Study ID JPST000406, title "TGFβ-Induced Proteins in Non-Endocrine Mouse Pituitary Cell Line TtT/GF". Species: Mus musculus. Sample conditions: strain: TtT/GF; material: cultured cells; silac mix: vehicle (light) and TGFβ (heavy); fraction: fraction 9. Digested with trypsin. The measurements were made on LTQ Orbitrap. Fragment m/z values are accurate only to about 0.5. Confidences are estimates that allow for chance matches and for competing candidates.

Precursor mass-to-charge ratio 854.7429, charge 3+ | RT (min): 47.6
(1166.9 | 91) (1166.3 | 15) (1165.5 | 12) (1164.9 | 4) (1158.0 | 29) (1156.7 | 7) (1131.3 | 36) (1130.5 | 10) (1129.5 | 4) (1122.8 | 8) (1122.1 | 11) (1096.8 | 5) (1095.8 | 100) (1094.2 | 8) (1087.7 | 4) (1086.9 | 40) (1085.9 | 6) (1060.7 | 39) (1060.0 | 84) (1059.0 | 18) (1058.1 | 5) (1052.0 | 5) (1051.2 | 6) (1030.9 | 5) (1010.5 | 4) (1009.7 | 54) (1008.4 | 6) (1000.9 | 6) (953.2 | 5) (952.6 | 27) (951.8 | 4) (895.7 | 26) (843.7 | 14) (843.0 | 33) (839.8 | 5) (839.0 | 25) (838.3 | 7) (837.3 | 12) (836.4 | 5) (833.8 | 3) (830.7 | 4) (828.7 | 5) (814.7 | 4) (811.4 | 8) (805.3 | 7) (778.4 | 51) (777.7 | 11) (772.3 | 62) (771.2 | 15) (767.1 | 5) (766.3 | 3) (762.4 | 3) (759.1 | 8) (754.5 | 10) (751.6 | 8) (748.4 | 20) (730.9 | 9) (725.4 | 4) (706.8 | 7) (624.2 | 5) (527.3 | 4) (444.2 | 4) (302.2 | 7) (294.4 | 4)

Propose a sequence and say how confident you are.
MVAAATNNLC(+57.02)EAANAAVQGHASQEK(+6.02)
Reliability: 0.99

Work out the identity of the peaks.
b3 302.2
b5 444.2
b6-18 527.3
y21^3 730.9
y22^3 754.5
y15^2 759.1
y7 762.4
y23^3 or b16-18^2 778.4
b17^2 837.3
y16^2 839.0
y17^2 895.7
y18^2 952.6
y19^2 1009.7
y20^2 1060.0
y10 1060.7
y21^2 1095.8
y22-18^2 1122.1
y22^2 1131.3
y23-17^2 or y23-18^2 1158.0
y23^2 1166.9